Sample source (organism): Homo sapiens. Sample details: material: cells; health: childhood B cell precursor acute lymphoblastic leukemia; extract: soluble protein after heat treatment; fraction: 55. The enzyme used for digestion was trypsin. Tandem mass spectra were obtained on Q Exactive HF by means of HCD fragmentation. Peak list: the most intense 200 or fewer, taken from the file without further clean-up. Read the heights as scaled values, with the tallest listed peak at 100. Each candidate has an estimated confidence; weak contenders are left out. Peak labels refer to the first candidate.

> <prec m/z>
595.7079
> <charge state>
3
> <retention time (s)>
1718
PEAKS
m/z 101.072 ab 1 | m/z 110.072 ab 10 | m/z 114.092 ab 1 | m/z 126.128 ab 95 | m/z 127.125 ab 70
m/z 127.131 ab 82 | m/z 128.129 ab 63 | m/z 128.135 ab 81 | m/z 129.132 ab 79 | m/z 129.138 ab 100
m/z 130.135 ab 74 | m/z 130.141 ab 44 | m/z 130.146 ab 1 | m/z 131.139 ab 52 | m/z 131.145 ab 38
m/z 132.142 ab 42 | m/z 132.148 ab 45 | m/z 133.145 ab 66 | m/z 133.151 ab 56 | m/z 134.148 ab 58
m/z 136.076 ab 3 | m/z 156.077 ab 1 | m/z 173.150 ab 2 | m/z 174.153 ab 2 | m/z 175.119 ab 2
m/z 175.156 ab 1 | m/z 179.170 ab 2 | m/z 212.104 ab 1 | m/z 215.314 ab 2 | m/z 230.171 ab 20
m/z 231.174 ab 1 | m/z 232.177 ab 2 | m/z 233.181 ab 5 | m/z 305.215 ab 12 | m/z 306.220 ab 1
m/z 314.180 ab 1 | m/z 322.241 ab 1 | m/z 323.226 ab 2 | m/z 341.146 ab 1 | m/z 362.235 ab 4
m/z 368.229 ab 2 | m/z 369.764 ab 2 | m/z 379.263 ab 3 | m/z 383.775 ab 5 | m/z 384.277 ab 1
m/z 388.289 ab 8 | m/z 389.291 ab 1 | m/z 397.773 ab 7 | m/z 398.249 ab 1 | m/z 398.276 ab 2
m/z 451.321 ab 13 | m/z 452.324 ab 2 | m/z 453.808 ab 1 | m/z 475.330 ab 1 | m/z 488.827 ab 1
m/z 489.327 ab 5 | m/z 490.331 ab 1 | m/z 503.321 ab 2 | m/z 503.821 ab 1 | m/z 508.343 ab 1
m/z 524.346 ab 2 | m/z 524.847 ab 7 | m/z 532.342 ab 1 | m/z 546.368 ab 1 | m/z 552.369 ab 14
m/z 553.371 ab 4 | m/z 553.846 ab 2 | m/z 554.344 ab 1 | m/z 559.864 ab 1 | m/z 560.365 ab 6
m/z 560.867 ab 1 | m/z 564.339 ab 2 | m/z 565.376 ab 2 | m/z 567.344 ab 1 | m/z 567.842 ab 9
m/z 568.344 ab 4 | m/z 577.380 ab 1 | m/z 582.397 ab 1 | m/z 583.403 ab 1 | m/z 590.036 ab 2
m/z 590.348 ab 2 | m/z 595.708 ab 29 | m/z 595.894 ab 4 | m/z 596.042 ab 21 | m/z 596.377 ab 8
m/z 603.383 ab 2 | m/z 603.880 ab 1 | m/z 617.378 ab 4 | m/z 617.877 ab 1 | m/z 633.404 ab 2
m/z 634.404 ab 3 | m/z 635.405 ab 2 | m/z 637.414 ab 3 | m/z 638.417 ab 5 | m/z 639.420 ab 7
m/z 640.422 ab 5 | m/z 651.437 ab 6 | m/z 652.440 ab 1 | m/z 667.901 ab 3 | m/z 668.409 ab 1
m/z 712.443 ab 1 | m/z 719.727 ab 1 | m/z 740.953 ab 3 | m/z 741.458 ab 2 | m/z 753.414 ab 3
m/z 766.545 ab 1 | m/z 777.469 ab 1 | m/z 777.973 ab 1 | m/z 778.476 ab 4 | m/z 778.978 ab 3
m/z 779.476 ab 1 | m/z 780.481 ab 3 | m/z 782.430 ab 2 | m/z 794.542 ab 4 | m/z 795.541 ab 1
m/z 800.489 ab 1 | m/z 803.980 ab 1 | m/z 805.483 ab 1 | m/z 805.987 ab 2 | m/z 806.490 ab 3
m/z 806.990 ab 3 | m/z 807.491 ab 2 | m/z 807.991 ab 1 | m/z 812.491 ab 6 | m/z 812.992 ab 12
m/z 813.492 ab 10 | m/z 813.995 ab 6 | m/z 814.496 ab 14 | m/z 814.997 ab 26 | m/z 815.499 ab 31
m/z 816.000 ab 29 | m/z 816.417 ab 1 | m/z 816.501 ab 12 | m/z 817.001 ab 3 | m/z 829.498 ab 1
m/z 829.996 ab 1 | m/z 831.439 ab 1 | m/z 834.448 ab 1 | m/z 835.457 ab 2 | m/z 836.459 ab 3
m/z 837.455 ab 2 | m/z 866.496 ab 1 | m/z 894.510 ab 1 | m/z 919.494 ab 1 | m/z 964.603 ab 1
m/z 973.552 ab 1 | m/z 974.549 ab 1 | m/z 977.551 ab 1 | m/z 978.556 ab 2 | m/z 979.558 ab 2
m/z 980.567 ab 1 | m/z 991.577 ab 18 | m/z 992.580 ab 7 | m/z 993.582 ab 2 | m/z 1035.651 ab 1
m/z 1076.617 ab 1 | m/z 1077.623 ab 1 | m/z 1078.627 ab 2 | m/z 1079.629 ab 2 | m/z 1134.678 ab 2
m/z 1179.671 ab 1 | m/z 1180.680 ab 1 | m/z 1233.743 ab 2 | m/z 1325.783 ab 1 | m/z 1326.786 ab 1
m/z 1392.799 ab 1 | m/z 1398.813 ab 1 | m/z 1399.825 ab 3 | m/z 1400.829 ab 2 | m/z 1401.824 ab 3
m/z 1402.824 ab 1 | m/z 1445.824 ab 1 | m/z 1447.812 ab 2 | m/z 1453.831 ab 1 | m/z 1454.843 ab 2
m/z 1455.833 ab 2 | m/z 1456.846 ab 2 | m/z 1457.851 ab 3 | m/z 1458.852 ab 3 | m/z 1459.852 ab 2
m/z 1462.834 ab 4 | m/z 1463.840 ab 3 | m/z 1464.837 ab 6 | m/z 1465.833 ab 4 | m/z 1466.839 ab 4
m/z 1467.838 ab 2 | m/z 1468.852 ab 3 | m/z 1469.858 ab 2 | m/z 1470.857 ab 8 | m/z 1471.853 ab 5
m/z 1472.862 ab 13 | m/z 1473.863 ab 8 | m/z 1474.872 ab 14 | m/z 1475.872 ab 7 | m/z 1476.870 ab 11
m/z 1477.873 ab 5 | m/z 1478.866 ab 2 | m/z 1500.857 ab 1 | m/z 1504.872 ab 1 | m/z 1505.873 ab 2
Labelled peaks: y1 at 451.32, y2 at 552.37, y3 at 651.44, y4 at 780.48, y6 at 991.58, y7²⁺ at 712.44, b1 at 362.24, b2 at 794.54, b2²⁺ at 397.77, b4²⁺ at 503.32, b5 at 1134.68, b5²⁺ at 567.84, b6 at 1233.74, b6²⁺ at 617.38, b7²⁺ at 667.90, a2 at 766.55, prec-NH3³⁺ at 590.04, prec³⁺ at 595.71, int PNE at 341.15, intact tag at 305.22, tag reporter at 126.13, tag reporter at 127.13, tag reporter at 127.13, tag reporter at 128.13, tag reporter at 128.14, tag reporter at 129.13, tag reporter at 129.14, tag reporter at 130.14, tag reporter at 130.14, tag reporter at 130.15, tag reporter at 131.14, tag reporter at 131.15, tag reporter at 132.14, tag reporter at 132.15, tag reporter at 133.15, tag reporter at 133.15, tag reporter at 134.15, intact tag iso1 at 306.22, b2²⁺ iso1 at 398.28, y1 iso1 at 452.32, b4²⁺ iso1 at 503.82, y2 iso1 at 553.37, b5²⁺ iso1 at 568.34, prec³⁺ iso1 at 596.04, prec³⁺ iso2 at 596.38, b6²⁺ iso1 at 617.88, y3 iso1 at 652.44, b2 iso1 at 795.54, y6 iso1 at 992.58, y6 iso2 at 993.58
Match: (+304.21)-GK(+304.21)PNEVTK(+304.21)
Certainty: high, 99%
Not ruled out: n/a
Modified residues: a TMTpro tag on the N-terminus, a TMTpro tag on K2 and a TMTpro tag on K8
Calculated monoisotopic mass: 1784.0978 Da
Precursor error: +2.3 ppm
Bonds covered: 6 of 7
From protein: Monocarboxylate transporter 1 (SLC16A1, P53985)
Protein positions: 472-479
Species: Homo sapiens
Precursor neutral mass: 1784.102 Da
Order taken from the database: P3-N4